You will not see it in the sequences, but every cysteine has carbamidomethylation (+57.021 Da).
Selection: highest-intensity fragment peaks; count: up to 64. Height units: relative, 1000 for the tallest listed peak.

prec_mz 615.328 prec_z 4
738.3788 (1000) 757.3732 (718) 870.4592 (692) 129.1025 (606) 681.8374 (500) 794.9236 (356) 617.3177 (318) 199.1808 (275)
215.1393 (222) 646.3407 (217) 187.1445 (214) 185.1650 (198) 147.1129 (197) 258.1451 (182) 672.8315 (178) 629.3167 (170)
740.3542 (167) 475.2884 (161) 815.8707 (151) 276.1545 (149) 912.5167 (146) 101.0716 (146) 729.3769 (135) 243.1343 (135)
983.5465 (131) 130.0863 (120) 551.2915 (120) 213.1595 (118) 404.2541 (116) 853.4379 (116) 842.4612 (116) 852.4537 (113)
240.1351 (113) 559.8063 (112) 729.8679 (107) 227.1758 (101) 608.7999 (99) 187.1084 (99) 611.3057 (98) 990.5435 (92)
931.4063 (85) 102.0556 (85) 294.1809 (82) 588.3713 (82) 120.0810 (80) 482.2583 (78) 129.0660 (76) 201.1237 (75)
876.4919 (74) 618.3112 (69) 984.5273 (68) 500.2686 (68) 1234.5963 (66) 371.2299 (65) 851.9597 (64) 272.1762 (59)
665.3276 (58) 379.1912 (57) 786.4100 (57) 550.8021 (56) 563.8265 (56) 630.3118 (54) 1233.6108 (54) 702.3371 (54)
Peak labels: y1 at 147.1129, y2 at 276.1545, y3 at 404.2541, y4 at 475.2884, y5 at 588.3713, y7 at 876.4919, y8 at 990.5435, y9^2 at 559.8063, y10 at 1233.6108, y10^2 at 617.3177, y11^2 at 681.8374, y12^2 at 738.3788, y13^2 at 794.9236, b3 at 371.2299, b4 at 500.2686, b5 at 629.3167, b6 at 757.3732, b6^2 at 379.1912, b7 at 870.4592, b8 at 983.5465, y1-18 at 129.1025, y1-17 at 130.0863, y2-18 at 258.1451, y9-18^2 at 550.8021, y9-17^2 at 551.2915, y10-17^2 at 608.7999, y11-18^2 at 672.8315, y12-18^2 at 729.3769, y12-17^2 at 729.8679, y13-17^2 at 786.4100, y14-18^2 at 842.4612, b4-18 at 482.2583, b5-18 at 611.3057, b6-17 at 740.3542, b7-18 at 852.4537, b7-17 at 853.4379, int. II-28 at 199.1808, int. LE-28 at 215.1393, int. II at 227.1758, int. LE at 243.1343, imm. Q at 101.0716, imm. E at 102.0556
Putative peptide: KLEEEQIILEDQNCKLAKEK
Estimated confidence: very high, 99%
Mods: only the fixed ones | Formula: C105H180N28O37S | Cleavages seen: 16 of 19 | Protein match: Myosin-9 (MYH9, P35579) | Residues: 975-994 | Protein's organism: Homo sapiens | Measured neutral mass: 2457.283 Da

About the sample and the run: The sample was obtained from Homo sapiens. Conditions of this sample: material: peripheral blood mononuclear cells; treatment: inflammatory stimulation plus dexamethasone; extract: nuclear proteins; method: Q Exactive LC-MS/MS. Digestion of the proteins employed trypsin. Fragmentation = HCD.